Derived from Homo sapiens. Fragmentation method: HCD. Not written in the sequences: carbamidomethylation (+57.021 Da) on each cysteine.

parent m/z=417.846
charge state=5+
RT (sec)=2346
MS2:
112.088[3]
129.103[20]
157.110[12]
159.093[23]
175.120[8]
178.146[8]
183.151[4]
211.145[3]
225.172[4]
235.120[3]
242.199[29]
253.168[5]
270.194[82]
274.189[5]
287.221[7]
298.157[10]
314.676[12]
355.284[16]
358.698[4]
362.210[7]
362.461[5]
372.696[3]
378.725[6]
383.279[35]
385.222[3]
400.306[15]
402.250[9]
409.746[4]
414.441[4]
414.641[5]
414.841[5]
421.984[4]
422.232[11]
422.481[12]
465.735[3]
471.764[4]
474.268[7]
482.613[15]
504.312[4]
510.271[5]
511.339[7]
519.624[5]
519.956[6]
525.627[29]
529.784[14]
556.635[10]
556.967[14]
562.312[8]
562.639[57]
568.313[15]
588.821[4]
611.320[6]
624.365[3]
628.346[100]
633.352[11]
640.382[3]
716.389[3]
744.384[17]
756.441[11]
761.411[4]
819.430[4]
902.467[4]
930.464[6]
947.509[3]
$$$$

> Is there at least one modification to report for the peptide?
No reportable modification.

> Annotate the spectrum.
{"y1+": 175.120, "y2+": 274.189, "y3+": 402.250, "y5+": 628.346, "y5++": 314.676, "y6+": 756.441, "y6++": 378.725, "y7++": 471.764, "y9++": 588.821, "y11+++": 482.613, "y12+++": 525.627, "y13+++": 568.313, "b2+": 270.194, "b3+": 383.279, "b4+": 511.339, "b5+": 640.382, "y1-H2O+": 157.110, "y3-NH3+": 385.222, "y5-NH3+": 611.320, "b2-NH3+": 253.168, "a2+": 242.199, "a3+": 355.284, "precursor-NH3^5": 414.441, "internal-PH": 235.120, "internal-LRPH": 504.312, "imm R-NH3": 112.088, "imm W": 159.093, "precursor-NH3^5 13C": 414.641, "precursor-NH3^5 13C2": 414.841}

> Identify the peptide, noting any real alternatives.
RLIQELRPHWKPEQVR - 0.99

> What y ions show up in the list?
y1, y2, y3, y5, y6, y7, y9, y11, y12 and y13.